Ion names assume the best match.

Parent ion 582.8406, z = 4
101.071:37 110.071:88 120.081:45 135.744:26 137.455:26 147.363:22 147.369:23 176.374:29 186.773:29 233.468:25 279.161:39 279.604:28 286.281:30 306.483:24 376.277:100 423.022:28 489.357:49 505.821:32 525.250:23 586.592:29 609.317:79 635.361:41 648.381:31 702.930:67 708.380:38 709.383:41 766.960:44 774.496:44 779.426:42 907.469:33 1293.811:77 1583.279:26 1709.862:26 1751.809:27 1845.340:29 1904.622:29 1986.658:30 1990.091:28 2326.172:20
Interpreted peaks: y1 at 376.28, y2 at 489.36, y5 at 774.50, y7 2+ at 505.82, y10 at 1293.81, b6 at 609.32, b7 at 708.38, b8 at 779.43, b9 at 907.47, y11-NH3 2+ at 702.93, y12-NH3 2+ at 766.96, b17-NH3 at 1709.86, imm Q at 101.07, imm H at 110.07
Candidate peptides:
* ILHGGMVAQQGLLHVGDIIK(+229.16) (90%)
Formula: C102[13C]4H179N28[15N]O27S
Calculated mass: 2327.3350 Da
Precursor mass error: -0.8 ppm
Protein match: MAGUK p55 subfamily member 2 (Mpp2, Q9WV34)
Residues: 167-186
Protein's organism: Mus musculus

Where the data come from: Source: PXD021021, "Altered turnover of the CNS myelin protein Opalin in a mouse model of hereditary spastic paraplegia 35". The sample comes from Mus musculus. Enzymatic digestion was performed using trypsin. Note that the instrument was LTQ Orbitrap Velos. Multiply charged fragments may be listed at their singly charged m/z, since the data were charge-deconvoluted.